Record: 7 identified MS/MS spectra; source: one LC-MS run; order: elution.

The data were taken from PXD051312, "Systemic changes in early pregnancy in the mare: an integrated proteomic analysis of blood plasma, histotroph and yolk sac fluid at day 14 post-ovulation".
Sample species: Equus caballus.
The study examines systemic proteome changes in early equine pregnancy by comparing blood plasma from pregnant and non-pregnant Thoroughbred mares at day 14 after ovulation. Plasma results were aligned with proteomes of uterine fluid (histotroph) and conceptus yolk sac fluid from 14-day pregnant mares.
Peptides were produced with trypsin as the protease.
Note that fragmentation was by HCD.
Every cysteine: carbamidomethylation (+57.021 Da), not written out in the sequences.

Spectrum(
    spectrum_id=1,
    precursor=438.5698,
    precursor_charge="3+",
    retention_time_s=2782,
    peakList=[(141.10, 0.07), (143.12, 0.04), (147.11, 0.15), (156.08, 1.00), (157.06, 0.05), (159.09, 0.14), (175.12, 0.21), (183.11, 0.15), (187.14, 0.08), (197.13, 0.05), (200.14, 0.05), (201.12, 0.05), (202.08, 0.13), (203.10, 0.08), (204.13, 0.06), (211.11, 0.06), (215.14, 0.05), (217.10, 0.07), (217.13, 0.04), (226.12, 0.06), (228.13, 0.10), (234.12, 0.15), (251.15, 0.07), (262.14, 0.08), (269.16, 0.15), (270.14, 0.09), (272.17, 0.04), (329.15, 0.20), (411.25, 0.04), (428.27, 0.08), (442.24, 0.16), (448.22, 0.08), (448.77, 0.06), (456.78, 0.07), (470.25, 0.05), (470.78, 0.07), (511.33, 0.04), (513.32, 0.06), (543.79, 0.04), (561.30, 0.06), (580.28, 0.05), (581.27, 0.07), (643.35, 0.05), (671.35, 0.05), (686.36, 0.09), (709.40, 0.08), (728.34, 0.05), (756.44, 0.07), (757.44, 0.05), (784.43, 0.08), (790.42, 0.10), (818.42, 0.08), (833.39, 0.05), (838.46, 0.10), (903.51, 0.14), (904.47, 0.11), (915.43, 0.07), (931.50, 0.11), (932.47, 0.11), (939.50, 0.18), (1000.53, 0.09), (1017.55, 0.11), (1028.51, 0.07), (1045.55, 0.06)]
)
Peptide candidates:
1. INFTENRAVLH [almost certain, 99%]
Monoisotopic mass: 1312.6888 Da; Intensity explained: 34%; Protein: Glucose-6-phosphate isomerase (GPI, A0A9L0SXU9); Taxon: Equus caballus
Ions assigned: 156.08 y1, 269.16 y2, 709.40 y6, 838.46 y7, 939.50 y8, 470.25 y8++, 543.79 y9++, 228.13 b2, 1045.55 b9, 251.15 y2-H2O, 211.11 b2-NH3, 1028.51 b9-NH3, 200.14 a2, 1017.55 a9

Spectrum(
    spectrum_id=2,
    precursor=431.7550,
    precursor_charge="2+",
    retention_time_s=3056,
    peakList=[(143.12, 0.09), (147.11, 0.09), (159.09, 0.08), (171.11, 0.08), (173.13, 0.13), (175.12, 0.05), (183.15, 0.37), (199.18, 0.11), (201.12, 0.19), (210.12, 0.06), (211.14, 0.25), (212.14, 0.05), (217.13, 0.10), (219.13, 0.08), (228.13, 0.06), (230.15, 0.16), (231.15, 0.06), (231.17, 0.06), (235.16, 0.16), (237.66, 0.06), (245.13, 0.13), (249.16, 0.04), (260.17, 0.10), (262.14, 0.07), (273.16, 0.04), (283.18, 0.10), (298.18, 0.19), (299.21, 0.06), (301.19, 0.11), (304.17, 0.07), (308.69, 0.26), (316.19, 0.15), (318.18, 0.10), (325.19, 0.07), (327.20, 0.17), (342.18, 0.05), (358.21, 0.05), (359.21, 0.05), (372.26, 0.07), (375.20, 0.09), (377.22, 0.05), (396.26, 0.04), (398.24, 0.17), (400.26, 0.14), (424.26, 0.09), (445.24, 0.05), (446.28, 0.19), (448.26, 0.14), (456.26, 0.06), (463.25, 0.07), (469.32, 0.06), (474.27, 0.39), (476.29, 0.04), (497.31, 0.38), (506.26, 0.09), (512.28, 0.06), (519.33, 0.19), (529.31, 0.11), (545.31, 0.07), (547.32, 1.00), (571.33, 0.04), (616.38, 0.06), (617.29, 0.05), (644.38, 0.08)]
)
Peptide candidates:
1. TKAVFPLS [almost certain, 98%]
Monoisotopic mass: 861.4960 Da; Intensity explained: 40%; Protein: protein-glutamine gamma-glutamyltransferase (TGM3, F6YMM5); Taxon: Equus caballus
Ions assigned: 219.13 y2, 316.19 y3, 463.25 y4, 230.15 b2, 301.19 b3, 400.26 b4, 547.32 b5, 644.38 b6, 201.12 y2-H2O, 298.18 y3-H2O, 445.24 y4-H2O, 212.14 b2-H2O, 283.18 b3-H2O, 529.31 b5-H2O, 372.26 a4, 519.33 a5, 616.38 a6, 299.21 internal KAV, 318.18 internal AVF, 358.21 internal FPL, 446.28 internal KAVF

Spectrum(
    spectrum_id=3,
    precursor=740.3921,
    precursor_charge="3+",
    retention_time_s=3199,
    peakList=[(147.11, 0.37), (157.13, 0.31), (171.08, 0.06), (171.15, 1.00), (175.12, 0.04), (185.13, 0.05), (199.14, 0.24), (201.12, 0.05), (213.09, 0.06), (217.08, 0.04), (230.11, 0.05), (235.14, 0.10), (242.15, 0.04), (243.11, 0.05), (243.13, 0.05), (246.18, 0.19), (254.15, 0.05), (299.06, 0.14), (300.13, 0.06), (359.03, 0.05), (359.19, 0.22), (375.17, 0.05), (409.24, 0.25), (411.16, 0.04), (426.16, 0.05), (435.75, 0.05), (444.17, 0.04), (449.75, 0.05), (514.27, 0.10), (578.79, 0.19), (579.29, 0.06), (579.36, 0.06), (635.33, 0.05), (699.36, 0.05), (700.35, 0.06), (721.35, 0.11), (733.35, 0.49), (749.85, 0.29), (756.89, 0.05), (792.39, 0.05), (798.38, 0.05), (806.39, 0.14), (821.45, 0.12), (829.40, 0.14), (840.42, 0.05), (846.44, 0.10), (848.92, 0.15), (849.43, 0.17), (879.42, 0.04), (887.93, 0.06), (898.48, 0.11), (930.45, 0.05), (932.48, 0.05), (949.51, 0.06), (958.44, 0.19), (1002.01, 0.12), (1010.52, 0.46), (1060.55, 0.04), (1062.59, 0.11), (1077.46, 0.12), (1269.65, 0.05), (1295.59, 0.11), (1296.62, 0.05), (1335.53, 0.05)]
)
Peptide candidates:
1. VVSGYRVHEELQNQGLYVK selected as M+1 [almost certain, 99%]
Monoisotopic mass: 2217.1542 Da; Intensity explained: 53%; Protein: Neutral alpha-glucosidase AB (GANAB, F7C4H8); Taxon: Equus caballus
Ions assigned: 147.11 y1, 246.18 y2, 409.24 y3, 579.36 y5, 821.45 y7, 949.51 y8, 1062.59 y9, 1010.52 y17++, 199.14 b2, 898.48 b8, 449.75 b8++, 514.27 b9++, 578.79 b10++, 1269.65 b11, 635.33 b11++, 699.36 b12++, 848.92 b15++, 932.48 y8-NH3, 1002.01 y17-NH3++, 840.42 b15-NH3++, 171.15 a2, 242.15 internal LQ, 243.11 internal QN, 243.13 internal EL, 300.13 internal NQG, 849.43 b15++ M+1

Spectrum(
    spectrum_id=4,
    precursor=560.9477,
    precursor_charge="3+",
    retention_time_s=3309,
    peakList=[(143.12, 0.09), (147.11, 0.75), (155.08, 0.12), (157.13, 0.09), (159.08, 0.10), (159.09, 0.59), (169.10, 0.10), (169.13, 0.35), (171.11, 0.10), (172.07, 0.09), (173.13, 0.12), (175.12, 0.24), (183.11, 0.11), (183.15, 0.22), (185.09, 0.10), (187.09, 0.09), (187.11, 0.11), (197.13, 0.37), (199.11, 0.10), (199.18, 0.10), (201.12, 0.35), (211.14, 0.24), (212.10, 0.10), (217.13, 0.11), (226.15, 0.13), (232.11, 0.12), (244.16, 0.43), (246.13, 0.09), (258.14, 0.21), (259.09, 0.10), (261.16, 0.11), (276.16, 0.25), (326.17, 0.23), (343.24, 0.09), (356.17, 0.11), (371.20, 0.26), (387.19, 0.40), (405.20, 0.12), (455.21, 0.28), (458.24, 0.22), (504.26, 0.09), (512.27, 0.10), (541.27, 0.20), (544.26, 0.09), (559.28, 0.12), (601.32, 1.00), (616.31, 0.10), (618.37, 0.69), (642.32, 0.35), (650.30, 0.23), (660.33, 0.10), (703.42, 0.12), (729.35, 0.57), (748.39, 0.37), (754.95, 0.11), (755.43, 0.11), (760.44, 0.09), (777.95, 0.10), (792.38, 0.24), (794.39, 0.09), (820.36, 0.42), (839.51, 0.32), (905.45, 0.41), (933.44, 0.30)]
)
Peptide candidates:
1. RVDSTTCLFPVEEK [almost certain, 99%]
Monoisotopic mass: 1679.8189 Da; Intensity explained: 43%; Protein: glutamine--fructose-6-phosphate transaminase (isomerizing) (GFPT1, A0A9L0SRQ5); Taxon: Equus caballus
Ions assigned: 147.11 y1, 276.16 y2, 405.20 y3, 504.26 y4, 601.32 y5, 748.39 y6, 371.20 b3, 458.24 b4, 559.28 b5, 660.33 b6, 820.36 b7, 933.44 b8, 258.14 y2-H2O, 387.19 y3-H2O, 541.27 b5-H2O, 642.32 b6-H2O, 905.45 a8, 326.17 internal PVE, 455.21 internal PVEE

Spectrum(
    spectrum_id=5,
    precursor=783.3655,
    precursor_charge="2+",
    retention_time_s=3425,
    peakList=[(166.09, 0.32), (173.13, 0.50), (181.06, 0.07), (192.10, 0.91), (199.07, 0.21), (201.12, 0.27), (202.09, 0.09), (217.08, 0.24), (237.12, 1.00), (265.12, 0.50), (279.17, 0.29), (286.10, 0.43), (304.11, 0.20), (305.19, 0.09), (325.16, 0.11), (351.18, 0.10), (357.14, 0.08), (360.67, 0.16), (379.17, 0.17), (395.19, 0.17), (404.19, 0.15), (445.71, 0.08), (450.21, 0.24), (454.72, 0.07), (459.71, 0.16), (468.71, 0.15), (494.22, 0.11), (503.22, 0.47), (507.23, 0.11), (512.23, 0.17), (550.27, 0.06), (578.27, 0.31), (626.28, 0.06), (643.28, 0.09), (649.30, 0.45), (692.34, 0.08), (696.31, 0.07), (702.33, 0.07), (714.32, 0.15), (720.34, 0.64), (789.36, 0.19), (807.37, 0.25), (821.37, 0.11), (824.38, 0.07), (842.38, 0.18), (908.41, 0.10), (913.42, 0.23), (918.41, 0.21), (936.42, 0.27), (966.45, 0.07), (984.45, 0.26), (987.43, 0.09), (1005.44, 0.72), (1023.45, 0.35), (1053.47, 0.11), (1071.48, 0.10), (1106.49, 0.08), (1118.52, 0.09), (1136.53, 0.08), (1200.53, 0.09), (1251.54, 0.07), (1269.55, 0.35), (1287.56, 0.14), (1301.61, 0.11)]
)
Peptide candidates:
1. YTPSGHAGAAASESLF [almost certain, 99%]
Monoisotopic mass: 1564.7158 Da; Intensity explained: 38%; Protein: Fructose-bisphosphate aldolase (ALDOA, A0A3Q2L254); Taxon: Equus caballus
Ions assigned: 166.09 y1, 279.17 y2, 1301.61 y14, 265.12 b2, 643.28 b6, 714.32 b7, 842.38 b9, 913.42 b10, 984.45 b11, 1071.48 b12, 1200.53 b13, 1287.56 b14, 696.31 b7-H2O, 824.38 b9-H2O, 966.45 b11-H2O, 1053.47 b12-H2O, 1269.55 b14-H2O, 237.12 a2, 286.10 internal SES-H2O, 304.11 internal SES, 379.17 internal PSGH, 450.21 internal PSGHA, 507.23 internal PSGHAG

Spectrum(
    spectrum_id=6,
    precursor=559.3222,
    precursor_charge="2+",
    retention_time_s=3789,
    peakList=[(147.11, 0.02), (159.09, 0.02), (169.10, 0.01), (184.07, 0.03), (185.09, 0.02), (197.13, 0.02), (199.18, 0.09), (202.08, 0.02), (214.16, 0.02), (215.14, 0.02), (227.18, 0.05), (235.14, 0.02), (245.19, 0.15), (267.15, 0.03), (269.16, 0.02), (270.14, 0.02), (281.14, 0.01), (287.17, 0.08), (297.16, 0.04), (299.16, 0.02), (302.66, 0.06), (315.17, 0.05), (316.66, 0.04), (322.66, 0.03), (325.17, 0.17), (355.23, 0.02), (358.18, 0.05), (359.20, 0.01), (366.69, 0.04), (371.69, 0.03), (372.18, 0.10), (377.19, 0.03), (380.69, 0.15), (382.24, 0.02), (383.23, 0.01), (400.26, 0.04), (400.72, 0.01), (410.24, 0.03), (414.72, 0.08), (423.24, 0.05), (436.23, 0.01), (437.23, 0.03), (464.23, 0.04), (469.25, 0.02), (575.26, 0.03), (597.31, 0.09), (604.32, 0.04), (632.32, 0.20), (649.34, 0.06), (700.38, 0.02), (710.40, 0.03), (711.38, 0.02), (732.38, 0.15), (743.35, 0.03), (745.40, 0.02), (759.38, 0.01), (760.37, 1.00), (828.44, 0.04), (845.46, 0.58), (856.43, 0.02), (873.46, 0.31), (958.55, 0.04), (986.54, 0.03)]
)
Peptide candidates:
1. YGRSPAQILL [almost certain, 99%]
Monoisotopic mass: 1116.6291 Da; Intensity explained: 69%
Ions assigned: 245.19 y2, 377.19 b3, 464.23 b4, 281.14 b5++, 632.32 b6, 316.66 b6++, 760.37 b7, 380.69 b7++, 873.46 b8, 437.23 b8++, 986.54 b9, 227.18 y2-H2O, 743.35 b7-NH3, 371.69 b7-H2O++, 372.18 b7-NH3++, 856.43 b8-NH3, 436.23 a4, 604.32 a6, 732.38 a7, 845.46 a8, 958.55 a9, 169.10 internal PA, 185.09 internal SP, 297.16 internal PAQ, 355.23 internal QIL, 410.24 internal PAQI

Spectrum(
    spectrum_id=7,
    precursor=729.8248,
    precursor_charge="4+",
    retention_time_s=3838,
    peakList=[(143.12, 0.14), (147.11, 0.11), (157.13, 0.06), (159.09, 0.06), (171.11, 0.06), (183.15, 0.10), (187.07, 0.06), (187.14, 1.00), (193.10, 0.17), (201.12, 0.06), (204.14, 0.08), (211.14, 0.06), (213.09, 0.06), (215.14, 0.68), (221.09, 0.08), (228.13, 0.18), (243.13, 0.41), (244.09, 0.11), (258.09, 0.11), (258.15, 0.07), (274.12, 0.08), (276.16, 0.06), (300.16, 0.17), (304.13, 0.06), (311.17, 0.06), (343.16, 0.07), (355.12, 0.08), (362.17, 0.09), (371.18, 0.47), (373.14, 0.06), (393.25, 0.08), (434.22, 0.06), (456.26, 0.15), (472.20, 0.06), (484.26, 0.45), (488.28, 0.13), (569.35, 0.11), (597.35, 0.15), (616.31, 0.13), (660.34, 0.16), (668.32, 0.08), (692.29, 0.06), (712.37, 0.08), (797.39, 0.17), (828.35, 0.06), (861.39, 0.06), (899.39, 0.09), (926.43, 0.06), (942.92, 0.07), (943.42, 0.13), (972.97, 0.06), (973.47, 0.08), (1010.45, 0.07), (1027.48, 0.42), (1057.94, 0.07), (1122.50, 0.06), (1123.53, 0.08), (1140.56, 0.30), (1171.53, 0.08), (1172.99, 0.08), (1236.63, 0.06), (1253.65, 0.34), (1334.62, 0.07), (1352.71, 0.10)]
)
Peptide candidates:
1. TLGGLETEDDYSYHGHLQACSFSAEK selected as M+1 [highly likely, 90%]
Monoisotopic mass: 2914.2716 Da; Intensity explained: 34%; Protein: Cathepsin F (CTSF, A0A9L0THH0); Taxon: Equus caballus
Ions assigned: 147.11 y1, 276.16 y2, 434.22 y4, 668.32 y6, 828.35 y7, 899.39 y8, 1334.62 y12, 861.39 y15++, 942.92 y16++, 1057.94 y18++, 1172.99 y20++, 215.14 b2, 258.15 y2-H2O, 311.17 b4-H2O, 187.14 a2, 228.13 internal LGG, 300.16 internal GLE, 943.42 y16++ M+1